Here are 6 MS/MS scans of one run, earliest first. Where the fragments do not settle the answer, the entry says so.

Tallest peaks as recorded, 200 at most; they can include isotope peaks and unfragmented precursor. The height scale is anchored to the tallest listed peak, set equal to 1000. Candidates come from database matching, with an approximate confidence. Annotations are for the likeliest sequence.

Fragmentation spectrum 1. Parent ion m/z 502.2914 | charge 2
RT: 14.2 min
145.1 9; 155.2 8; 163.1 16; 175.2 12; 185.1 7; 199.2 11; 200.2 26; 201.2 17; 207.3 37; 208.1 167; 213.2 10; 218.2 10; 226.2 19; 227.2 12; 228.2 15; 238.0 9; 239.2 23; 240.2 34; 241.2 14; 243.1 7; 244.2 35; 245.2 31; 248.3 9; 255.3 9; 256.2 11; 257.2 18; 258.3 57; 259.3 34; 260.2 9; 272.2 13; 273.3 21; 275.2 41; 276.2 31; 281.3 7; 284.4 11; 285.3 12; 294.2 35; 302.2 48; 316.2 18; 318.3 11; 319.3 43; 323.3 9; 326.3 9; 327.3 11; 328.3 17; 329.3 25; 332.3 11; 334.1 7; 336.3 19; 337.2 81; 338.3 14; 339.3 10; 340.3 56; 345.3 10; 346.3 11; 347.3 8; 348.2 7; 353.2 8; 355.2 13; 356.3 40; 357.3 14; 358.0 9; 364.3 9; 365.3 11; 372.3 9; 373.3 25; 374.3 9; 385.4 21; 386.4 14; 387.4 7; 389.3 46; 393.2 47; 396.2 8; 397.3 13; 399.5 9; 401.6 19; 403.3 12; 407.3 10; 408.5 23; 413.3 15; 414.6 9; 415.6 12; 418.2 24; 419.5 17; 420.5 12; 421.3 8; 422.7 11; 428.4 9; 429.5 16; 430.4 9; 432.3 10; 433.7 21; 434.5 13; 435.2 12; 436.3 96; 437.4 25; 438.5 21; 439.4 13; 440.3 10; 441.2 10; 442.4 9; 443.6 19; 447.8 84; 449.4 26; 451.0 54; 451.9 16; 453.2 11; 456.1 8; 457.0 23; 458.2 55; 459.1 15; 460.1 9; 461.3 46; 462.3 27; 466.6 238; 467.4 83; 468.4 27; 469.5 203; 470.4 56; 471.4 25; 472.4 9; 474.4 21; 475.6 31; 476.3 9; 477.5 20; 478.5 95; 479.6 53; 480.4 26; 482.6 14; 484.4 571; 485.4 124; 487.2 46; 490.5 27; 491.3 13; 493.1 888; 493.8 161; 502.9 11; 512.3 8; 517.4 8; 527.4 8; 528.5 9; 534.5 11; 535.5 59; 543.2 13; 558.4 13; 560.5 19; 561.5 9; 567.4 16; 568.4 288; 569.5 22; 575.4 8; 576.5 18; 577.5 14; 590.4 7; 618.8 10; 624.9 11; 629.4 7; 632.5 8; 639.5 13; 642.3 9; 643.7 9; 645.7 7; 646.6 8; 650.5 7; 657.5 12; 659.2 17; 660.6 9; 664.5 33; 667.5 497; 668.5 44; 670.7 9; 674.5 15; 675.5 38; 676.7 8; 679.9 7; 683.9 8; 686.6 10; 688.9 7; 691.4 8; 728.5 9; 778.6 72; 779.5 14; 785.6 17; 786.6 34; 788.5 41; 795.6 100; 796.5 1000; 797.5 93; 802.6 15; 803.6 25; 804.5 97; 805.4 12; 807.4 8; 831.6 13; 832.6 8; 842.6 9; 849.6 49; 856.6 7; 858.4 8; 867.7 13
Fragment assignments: 796.5 y7 | 493.1 precursor-H2O²⁺ | 667.5 y6 | 568.4 y5 | 469.5 y4 | 208.1 b2 | 436.3 b4 | 797.5 y7 isotope | 337.2 b3 | 535.5 b5 | 470.4 y4 isotope | 340.3 y3 | 849.6 b8 | 668.5 y6 isotope | 319.3 b3-H2O | 664.5 b6 | 437.4 b4 isotope | 418.2 b4-H2O | 569.5 y5 isotope
Shortlist:
1) AK(+8.01)EVVENAK(+8.01): 99%

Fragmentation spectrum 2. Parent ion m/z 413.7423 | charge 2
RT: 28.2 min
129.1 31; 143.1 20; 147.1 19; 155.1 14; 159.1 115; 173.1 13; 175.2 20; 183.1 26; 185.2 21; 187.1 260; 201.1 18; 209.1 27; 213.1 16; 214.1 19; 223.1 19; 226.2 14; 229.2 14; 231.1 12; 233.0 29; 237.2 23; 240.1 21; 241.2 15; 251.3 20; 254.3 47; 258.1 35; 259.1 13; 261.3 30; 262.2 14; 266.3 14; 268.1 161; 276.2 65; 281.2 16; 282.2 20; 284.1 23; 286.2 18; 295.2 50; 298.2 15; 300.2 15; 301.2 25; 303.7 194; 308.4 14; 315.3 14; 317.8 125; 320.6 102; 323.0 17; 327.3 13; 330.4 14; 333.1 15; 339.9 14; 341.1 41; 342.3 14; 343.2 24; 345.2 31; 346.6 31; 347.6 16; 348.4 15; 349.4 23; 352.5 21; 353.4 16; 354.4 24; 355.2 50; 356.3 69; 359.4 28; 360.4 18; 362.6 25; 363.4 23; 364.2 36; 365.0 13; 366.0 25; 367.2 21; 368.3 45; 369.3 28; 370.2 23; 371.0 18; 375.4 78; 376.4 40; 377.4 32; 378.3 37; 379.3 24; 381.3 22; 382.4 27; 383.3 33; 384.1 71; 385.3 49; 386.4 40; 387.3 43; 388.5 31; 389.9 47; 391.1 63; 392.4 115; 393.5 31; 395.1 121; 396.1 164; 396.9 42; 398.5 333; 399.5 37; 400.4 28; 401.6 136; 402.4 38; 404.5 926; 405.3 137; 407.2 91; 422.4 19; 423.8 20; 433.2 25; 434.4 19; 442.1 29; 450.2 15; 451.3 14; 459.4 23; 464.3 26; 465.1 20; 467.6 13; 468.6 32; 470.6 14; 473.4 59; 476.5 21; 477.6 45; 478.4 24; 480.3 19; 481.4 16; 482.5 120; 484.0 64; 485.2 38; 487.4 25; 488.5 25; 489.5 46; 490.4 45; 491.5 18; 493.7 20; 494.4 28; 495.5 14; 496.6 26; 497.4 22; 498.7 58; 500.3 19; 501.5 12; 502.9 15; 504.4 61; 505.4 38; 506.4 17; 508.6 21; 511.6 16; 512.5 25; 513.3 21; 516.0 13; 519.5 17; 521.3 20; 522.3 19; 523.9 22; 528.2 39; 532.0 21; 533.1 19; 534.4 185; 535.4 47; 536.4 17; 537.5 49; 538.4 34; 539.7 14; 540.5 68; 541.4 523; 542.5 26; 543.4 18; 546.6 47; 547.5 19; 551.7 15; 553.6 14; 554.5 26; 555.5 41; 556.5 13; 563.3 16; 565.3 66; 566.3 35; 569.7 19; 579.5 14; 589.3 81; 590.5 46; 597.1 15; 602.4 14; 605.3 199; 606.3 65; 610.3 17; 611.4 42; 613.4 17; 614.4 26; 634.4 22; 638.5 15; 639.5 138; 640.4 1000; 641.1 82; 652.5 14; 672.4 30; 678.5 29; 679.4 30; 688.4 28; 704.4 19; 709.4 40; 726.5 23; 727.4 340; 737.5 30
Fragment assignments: 640.4 y6 | 404.5 precursor-H2O²⁺ | 541.4 y5 | 727.4 y7 | 187.1 b2 | 268.1 b3-H2O | 159.1 a2 | 320.6 y6²⁺ | 254.3 y2 | 672.4 b7 | 542.5 y5 isotope | 343.2 b4
Shortlist:
1) VSVGETVK(+8.01): 99%

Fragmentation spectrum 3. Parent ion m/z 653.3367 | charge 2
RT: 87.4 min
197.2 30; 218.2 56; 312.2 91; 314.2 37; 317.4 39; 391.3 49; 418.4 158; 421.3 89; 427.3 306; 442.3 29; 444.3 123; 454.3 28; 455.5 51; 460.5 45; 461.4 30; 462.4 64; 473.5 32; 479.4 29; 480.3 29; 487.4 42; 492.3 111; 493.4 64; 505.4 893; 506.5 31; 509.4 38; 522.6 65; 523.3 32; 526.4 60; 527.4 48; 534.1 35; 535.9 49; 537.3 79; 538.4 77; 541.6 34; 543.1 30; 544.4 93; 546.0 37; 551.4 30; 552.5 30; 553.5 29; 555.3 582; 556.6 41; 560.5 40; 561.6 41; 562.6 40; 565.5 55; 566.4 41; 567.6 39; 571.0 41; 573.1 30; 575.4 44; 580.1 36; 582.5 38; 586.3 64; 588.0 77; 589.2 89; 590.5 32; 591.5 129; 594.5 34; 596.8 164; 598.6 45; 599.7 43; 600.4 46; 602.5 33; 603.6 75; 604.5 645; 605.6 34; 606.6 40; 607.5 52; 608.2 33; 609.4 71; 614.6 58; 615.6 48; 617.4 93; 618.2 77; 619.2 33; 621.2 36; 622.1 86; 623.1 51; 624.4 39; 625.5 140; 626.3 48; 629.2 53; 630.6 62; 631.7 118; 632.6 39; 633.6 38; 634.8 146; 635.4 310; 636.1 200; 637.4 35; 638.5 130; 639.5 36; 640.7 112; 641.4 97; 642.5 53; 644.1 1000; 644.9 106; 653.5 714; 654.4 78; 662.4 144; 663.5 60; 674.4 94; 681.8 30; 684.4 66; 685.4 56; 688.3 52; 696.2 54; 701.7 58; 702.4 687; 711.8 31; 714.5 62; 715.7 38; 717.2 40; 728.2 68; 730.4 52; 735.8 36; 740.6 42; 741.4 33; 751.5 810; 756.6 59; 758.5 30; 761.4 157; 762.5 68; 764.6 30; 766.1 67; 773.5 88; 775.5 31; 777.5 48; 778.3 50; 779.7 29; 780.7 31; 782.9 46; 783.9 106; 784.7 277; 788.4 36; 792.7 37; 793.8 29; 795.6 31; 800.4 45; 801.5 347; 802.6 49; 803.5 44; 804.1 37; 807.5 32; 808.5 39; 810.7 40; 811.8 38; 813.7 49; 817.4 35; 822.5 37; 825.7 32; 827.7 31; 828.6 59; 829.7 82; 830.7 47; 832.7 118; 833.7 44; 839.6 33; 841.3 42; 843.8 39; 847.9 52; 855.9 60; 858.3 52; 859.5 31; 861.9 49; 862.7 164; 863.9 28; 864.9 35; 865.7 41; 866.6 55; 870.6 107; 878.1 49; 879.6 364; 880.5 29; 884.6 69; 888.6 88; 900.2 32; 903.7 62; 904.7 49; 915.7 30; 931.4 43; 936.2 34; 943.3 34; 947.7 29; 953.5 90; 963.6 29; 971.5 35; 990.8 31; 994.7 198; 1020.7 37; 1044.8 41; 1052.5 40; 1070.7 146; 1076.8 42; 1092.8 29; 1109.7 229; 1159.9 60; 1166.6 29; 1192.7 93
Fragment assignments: no ion series assigned
Shortlist: no reliable match

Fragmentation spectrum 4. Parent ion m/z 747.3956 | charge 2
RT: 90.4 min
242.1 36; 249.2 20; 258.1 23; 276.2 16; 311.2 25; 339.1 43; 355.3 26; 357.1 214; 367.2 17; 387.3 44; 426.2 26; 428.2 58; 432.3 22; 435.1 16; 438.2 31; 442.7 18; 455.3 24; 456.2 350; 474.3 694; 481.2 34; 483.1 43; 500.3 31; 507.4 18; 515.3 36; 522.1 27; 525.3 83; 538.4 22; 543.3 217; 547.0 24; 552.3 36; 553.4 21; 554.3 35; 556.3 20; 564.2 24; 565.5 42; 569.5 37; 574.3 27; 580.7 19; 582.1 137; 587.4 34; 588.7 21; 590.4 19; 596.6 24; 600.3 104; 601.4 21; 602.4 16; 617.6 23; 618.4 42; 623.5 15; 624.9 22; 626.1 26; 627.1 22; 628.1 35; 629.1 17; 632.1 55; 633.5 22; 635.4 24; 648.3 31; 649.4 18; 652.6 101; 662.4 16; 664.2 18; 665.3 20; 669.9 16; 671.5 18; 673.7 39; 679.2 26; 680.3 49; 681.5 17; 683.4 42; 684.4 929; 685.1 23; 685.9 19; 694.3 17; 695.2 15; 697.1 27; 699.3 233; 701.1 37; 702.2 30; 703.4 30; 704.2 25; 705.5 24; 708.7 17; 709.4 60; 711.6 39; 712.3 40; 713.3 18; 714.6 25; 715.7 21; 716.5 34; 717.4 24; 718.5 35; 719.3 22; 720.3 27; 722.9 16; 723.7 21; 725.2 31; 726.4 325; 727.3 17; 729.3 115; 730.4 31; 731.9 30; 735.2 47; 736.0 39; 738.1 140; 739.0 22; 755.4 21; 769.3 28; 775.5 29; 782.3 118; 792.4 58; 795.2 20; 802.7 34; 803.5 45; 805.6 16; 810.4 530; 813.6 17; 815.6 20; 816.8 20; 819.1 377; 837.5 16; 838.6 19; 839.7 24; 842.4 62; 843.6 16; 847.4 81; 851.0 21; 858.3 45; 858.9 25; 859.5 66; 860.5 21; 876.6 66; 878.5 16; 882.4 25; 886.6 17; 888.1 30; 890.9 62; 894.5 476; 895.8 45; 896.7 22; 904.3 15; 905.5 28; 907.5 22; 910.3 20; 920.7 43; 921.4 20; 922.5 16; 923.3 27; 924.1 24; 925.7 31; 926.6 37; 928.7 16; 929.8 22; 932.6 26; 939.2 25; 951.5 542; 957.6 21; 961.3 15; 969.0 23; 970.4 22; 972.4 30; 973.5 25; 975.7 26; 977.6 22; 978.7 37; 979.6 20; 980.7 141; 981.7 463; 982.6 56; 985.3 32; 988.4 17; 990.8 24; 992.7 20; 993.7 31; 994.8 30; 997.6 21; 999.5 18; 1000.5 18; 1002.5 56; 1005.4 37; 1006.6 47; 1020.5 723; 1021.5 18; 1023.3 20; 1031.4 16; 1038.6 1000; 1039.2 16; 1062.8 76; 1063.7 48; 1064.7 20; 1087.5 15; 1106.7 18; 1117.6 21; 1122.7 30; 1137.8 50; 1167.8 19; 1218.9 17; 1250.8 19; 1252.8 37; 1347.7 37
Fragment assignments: 1038.6 y10 | 684.4 y6 | 1020.5 b11 | 474.3 y4 | 951.5 y9 | 810.4 b9 | 894.5 y8 | 456.2 b5 | 543.3 b6 | 357.1 b4 | 738.1 precursor-H2O²⁺ | 582.1 b7-H2O | 782.3 a9 | 600.3 b7 | 525.3 b6-H2O | 428.2 a5 | 792.4 b9-H2O | 1002.5 b11-H2O | 339.1 b4-H2O | 1347.7 b14 | 515.3 a6 | 242.1 b3 | 587.4 y5 | 438.2 b5-H2O | 258.1 y2-H2O | 907.5 b10 | 1117.6 b12 | 601.4 b7 isotope
Shortlist:
1) (+26.02)-SGADVSGPIPLPTEK: 85%

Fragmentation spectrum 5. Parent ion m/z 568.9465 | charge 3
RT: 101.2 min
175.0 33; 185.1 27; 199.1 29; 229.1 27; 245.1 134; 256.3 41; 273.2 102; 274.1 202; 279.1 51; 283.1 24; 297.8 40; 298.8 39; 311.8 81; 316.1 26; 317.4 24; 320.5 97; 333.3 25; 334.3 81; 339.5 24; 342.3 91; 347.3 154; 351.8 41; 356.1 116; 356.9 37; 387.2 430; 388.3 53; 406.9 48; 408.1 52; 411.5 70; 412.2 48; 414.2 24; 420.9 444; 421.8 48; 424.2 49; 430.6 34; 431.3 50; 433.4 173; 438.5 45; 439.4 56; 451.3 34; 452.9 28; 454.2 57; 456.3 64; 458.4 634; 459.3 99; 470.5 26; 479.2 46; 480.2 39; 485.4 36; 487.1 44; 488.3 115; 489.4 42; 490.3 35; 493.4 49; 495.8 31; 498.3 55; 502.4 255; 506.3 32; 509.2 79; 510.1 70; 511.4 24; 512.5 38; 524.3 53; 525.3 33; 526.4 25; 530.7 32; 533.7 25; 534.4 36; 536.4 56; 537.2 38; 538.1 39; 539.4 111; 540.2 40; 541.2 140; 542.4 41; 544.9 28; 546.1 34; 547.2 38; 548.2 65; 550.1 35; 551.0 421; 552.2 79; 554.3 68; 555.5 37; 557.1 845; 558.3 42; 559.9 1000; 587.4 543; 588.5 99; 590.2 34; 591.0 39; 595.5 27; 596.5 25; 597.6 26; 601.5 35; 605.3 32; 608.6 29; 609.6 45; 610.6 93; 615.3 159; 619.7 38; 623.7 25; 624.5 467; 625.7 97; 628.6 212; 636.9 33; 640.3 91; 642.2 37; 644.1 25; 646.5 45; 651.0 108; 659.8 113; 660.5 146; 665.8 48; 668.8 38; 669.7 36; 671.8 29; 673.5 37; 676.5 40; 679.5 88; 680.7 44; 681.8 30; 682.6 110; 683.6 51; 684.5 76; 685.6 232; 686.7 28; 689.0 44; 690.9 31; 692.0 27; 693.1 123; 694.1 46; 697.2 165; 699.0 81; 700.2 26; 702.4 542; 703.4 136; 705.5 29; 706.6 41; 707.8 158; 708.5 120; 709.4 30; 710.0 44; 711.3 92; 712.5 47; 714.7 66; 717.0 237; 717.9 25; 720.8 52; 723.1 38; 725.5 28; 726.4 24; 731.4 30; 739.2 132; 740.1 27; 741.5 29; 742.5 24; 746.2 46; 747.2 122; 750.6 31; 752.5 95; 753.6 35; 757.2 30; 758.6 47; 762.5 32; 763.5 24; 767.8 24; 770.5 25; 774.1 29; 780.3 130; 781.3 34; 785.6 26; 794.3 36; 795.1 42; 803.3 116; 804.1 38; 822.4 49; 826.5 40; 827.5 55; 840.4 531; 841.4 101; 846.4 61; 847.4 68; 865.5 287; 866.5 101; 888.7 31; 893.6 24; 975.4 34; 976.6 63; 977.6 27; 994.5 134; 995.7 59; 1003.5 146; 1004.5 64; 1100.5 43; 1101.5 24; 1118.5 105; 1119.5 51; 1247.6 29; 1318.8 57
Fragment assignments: 559.9 b9²⁺ | 458.4 y4 | 587.4 y5 | 702.4 y6 | 840.4 b7 | 624.5 b10²⁺ | 420.9 b7²⁺ | 387.2 y3 | 551.0 b9-H2O²⁺ | 865.5 y7 | 502.4 b8²⁺ | 717.0 y12²⁺ | 274.1 y2 | 433.4 y7²⁺ | 615.3 b10-H2O²⁺ | 1003.5 b8 | 703.4 y6 isotope | 994.5 y8 | 356.1 b6²⁺ | 659.8 b11²⁺ | 539.4 b4 | 651.0 b11-H2O²⁺ | 1118.5 b9 | 273.2 b2 | 841.4 b7 isotope | 866.5 y7 isotope | 459.3 y4 isotope | 588.5 y5 isotope | 711.3 b6 | 640.3 b5 | 1004.5 b8 isotope | 995.7 y8 isotope | 388.3 y3 isotope | 1119.5 b9 isotope | 712.5 b6 isotope | 540.2 b4 isotope | 1247.6 b10
Shortlist:
1) (+26.02)-VFEHTAEYDEAIVR: 30%

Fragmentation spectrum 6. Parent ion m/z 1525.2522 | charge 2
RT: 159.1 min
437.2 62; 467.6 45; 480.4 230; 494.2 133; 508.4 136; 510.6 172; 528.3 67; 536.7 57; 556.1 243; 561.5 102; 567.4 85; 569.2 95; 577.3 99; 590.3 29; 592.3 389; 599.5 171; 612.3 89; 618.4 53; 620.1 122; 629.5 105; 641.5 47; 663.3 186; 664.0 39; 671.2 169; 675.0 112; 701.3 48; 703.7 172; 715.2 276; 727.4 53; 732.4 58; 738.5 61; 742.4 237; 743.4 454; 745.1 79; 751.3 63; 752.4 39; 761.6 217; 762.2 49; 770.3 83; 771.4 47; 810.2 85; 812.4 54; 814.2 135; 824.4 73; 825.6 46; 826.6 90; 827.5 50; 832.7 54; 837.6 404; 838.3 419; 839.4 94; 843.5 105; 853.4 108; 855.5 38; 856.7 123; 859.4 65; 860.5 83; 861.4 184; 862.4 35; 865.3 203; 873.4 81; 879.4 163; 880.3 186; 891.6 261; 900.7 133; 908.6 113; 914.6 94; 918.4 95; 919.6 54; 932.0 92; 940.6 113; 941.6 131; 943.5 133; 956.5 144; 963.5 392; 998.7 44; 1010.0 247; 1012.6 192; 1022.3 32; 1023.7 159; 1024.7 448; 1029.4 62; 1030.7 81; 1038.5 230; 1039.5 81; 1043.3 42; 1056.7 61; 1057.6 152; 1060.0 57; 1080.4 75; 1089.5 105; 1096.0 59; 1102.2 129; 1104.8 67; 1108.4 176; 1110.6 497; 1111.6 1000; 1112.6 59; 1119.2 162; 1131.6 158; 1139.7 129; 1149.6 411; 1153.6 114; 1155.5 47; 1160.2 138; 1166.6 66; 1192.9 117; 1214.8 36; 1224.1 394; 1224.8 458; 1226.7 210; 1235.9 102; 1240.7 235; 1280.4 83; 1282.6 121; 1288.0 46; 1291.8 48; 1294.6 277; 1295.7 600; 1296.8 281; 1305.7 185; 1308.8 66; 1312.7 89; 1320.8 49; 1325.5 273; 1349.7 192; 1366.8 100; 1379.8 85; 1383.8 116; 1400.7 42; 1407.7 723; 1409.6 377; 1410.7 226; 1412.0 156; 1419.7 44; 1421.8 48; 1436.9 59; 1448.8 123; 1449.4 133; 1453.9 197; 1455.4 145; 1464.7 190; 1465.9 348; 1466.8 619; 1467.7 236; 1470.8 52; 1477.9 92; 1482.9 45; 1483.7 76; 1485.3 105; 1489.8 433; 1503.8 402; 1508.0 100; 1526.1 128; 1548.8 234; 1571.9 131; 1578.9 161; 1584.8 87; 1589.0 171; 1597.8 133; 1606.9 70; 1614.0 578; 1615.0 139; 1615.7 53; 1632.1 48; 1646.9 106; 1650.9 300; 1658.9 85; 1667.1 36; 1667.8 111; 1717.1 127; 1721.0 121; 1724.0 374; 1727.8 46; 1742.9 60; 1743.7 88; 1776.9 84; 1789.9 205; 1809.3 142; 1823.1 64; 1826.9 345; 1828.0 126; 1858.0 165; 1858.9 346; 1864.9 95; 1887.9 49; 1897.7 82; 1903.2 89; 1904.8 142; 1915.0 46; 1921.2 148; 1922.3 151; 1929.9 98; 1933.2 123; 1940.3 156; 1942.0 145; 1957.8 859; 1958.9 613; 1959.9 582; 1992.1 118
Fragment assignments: 1466.8 y15 | 1958.9 y19 | 1959.9 y19 isotope | 1614.0 y16 | 1110.6 y11 | 837.6 y9 | 592.3 y6 | 1409.6 y14 | 1826.9 b17 | 1294.6 y13 | 1467.7 y15 isotope | 1410.7 y14 isotope | 663.3 y7 | 1858.0 y18 | 1023.7 y10 | 1615.0 y16 isotope | 1828.0 b17 isotope | 860.5 b8-NH3 | 859.4 b8-H2O | 1742.9 y17 | 1436.9 b13 | 732.4 y8-H2O | 1419.7 b13-NH3
Shortlist:
1) STFNNTIVTITDEFGN(+0.98)ALSWSSAGALGFK: 80%

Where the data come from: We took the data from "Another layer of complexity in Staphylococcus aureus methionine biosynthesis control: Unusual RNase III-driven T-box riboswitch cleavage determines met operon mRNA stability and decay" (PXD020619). The sample originates from Staphylococcus aureus subsp. aureus str. Newman. Protein digestion was performed with trypsin. Fragmentation technique: CID. Fragment masses are of low resolution, good to about 0.5 m/z.